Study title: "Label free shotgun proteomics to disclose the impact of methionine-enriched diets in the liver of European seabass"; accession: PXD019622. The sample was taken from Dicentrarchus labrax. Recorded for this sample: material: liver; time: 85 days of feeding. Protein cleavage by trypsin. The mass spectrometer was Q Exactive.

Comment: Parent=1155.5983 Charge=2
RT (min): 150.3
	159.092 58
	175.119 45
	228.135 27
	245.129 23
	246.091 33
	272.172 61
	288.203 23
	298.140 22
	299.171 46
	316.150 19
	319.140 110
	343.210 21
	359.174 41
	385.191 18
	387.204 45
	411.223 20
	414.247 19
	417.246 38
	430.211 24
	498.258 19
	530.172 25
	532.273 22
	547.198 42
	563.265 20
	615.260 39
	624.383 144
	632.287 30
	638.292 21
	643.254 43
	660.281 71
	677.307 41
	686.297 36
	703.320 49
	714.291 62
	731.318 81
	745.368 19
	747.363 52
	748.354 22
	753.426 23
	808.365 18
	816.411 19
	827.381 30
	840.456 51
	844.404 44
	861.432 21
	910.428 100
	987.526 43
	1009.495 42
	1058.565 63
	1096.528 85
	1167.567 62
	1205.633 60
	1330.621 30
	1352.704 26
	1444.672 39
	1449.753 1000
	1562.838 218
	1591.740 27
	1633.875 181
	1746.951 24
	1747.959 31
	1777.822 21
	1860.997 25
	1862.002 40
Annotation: 175.119 y1; 228.135 int. NL; 245.129 int. PF; 246.091 int. MN; 272.172 y2; 299.171 int. NLA; 319.140 b3; 343.210 y3; 359.174 int. MNL; 411.223 int. EPIA; 414.247 y4; 430.211 int. MNLA; 547.198 b5-17; 624.383 y6; 660.281 b6-17; 677.307 b6; 731.318 b7-17; 753.426 y7; 840.456 y8; 844.404 b8-17; 861.432 b8; 987.526 y9; 1058.565 y10; 1205.633 y11; 1352.704 y12; 1449.753 y13; 1562.838 y14; 1633.875 y15; 1746.951 y16; 1747.959 y16 isotope; 1860.997 y17; 1862.002 y17 isotope
Leading candidate: NGFMNLALPFFAFSEPIAAPR
Confidence: 0.90
Modifications: none
Formula: C110H160N26O27S
Monoisotopic mass: 2309.1667 Da
Precursor mass error: +6.6 ppm
Explained intensity: 70%
Backbone bonds with an ion: 17 of 20
Measured neutral mass: 2309.182 Da